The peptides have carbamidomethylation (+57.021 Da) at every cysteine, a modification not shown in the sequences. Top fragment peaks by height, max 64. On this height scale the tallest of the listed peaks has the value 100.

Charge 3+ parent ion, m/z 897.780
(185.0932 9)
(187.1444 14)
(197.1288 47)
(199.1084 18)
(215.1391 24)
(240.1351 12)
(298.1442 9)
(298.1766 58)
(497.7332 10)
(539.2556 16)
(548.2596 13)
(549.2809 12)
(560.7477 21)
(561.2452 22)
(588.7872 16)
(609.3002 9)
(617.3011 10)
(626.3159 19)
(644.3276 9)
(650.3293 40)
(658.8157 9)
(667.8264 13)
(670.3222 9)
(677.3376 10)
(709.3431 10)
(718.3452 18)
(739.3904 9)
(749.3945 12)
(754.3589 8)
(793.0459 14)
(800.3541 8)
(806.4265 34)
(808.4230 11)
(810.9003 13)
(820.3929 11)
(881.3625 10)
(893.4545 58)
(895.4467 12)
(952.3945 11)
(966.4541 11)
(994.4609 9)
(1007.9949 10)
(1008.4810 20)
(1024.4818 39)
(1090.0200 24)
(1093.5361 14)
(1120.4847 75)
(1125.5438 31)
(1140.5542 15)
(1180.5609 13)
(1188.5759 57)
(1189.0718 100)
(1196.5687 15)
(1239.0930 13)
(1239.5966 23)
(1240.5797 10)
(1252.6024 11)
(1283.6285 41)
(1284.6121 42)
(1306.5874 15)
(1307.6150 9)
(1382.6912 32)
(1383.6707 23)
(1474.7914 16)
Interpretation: LTTPTYGDLN(-nh3)HLVSATMSGVTTCLR [favoured]
Neutral mass: 2690.318 Da
Interpreted peaks:
187.1444: a2
197.1288: b2-H2O
199.1084: int. TP
215.1391: b2
298.1766: b3-H2O
549.2809: y4
650.3293: y5
677.3376: b6
739.3904: y14-H2O^2
749.3945: y6
806.4265: y7
893.4545: y8
1007.9949: y19^2
1024.4818: y9
1125.5438: y10
1188.5759: y22^2
1189.0718: y22^2 iso1
1196.5687: b11
1239.0930: y23^2
1239.5966: y23^2 iso1
1283.6285: y12
1382.6912: y13

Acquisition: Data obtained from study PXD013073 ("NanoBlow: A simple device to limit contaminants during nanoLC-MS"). Sample: Mus musculus. Digest: trypsin. The measurements used Q Exactive as the mass spectrometer and HCD for fragmentation.